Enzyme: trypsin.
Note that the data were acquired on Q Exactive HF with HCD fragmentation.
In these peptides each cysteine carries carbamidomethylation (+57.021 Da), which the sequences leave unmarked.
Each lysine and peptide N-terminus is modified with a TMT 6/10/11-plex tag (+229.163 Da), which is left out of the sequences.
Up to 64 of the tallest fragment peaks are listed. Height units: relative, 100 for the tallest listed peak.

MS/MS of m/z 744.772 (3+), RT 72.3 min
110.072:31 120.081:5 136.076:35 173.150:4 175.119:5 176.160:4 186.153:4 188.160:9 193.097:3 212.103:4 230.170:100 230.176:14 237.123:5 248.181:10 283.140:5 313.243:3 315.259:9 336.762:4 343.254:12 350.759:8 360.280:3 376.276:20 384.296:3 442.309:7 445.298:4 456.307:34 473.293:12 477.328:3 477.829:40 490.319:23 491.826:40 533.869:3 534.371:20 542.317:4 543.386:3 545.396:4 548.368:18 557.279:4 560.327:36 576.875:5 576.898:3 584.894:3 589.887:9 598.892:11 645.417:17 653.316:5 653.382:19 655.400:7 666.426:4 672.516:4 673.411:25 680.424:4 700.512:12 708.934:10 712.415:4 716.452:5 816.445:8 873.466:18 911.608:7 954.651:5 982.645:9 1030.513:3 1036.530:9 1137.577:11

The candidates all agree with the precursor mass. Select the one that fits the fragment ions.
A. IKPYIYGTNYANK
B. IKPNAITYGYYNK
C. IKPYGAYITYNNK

IKPNAITYGYYNK, labeled B. Looking at matched b and y ions, we get 5 for A, 18 for B and 5 for C.

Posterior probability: 0.99
Fragment assignments: 376.276 is y1 +K | 490.319 is y2 +N | 653.382 is y3 +Y | 816.445 is y4 +Y | 873.466 is y5 +G | 1036.530 is y6 +Y | 1137.577 is y7 +T | 343.254 is b1 +I | 700.512 is b2 +K | 350.759 is b2^2+ | 911.608 is b4 +PN | 456.307 is b4^2+ | 982.645 is b5 +A | 491.826 is b5^2+ | 548.368 is b6^2+ +I | 598.892 is b7^2+ +T | 680.424 is b8^2+ +Y | 708.934 is b9^2+ +G | 473.293 is y2-17 | 589.887 is b7-18^2+ | 315.259 is a1 | 672.516 is a2 | 954.651 is a5 | 212.103 is internal-PN | 283.140 is internal-PNA | 136.076 is imm(Y) | 230.170 is whole tag